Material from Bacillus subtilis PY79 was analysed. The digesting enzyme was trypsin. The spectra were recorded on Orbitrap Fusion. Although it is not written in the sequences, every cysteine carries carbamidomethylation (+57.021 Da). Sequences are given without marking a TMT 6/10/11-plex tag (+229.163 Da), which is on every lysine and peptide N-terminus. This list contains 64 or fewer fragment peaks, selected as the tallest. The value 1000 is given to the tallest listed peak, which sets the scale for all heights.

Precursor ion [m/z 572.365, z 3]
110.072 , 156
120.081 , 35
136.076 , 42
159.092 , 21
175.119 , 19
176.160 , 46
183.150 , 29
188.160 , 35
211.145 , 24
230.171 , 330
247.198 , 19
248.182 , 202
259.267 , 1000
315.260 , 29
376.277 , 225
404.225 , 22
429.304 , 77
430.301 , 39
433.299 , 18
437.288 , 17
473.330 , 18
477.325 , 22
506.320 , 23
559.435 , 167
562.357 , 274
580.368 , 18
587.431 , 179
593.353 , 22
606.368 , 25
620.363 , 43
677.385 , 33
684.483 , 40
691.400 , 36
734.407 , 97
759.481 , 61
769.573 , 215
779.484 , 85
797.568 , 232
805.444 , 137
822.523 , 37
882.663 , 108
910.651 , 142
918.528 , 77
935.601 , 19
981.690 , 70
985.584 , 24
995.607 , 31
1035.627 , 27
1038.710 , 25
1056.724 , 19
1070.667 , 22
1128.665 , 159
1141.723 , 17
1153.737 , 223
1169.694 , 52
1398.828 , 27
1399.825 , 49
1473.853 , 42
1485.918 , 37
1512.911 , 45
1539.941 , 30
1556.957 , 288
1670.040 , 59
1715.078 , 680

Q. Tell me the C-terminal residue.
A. K (lysine).

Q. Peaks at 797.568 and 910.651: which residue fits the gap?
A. The match is leucine or isoleucine (L/I): gap 113.083, residue mass 113.084.

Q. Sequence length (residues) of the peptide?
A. It contains 9 residues.

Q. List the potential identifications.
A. KPIIAGN(deam)WK
ID confidence: firm, 99%

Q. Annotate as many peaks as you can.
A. W immonium 159.092 | whole tag 230.171 | y1 376.277 | a1 559.435 | y2 562.357 | b1 587.431 | y3 677.385 | b2 684.483 | y4 734.407 | a3 769.573 | b3 797.568 | y5 805.444 | a4 882.663 | b4 910.651 | y6 918.528 | b5 981.690 | b6 1038.710 | y8 1128.665 | b7 1153.737 | precursor 1715.078

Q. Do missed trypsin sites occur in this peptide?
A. None.

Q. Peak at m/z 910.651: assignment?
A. The peak at m/z 910.651 is the ion b4, which here means the first 4 residues (KPII), charge 1+.

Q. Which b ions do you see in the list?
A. b1, b2, b3, b4, b5, b6 and b7.

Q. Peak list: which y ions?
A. y1, y2, y3, y4, y5, y6 and y8.